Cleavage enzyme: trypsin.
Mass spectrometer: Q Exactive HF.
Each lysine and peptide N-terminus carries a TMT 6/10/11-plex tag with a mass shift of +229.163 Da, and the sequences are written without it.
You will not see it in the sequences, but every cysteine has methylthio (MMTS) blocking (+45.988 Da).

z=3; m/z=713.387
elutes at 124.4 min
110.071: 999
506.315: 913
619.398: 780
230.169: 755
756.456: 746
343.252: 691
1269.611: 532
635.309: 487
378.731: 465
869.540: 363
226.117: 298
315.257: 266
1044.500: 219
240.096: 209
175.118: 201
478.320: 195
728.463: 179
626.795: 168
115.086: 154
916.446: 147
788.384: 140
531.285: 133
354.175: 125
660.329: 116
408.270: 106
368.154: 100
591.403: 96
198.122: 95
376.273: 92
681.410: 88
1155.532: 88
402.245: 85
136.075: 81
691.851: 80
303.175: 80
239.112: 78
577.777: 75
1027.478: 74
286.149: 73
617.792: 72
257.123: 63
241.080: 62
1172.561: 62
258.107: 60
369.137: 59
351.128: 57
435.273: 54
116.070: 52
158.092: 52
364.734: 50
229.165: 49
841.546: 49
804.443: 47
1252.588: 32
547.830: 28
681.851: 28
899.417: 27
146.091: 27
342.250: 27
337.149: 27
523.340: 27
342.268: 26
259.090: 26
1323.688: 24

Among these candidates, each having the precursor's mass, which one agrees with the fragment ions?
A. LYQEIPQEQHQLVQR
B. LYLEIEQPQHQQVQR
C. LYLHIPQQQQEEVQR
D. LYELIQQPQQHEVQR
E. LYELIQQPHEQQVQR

C, sequence LYLHIPQQQQEEVQR. Number of matched b and y ions: 5 for A, 6 for B, 21 for C, 7 for D and 5 for E.

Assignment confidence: 0.99
Peak assignments:
ion	m/z
y1	175.118
y2	303.175
y3	402.245
y4	531.285
y5	660.329
y6	788.384
y7	916.446
y8	1044.500
y9	1172.561
y10	1269.611
y10(2+)	635.309
y11(2+)	691.851
b1	343.252
b2	506.315
b3	619.398
b4	756.456
b4(2+)	378.731
b5	869.540
b5(2+)	435.273
b7(2+)	547.830
b11(2+)	804.443
y1-NH3	158.092
y2-NH3	286.149
y7-NH3	899.417
y8-NH3	1027.478
y9-NH3	1155.532
y9-H2O(2+)	577.777
y10-NH3	1252.588
y10-NH3(2+)	626.795
a1	315.257
a2	478.320
a3	591.403
a4	728.463
a5	841.546
internal PQ-CO	198.122
internal PQ	226.117
internal QE-H2O	240.096
internal EE-H2O	241.080
internal QQ	257.123
internal QE	258.107
internal EE	259.090
internal PQQ	354.175
H immonium	110.071
Y immonium	136.075
intact tag	230.169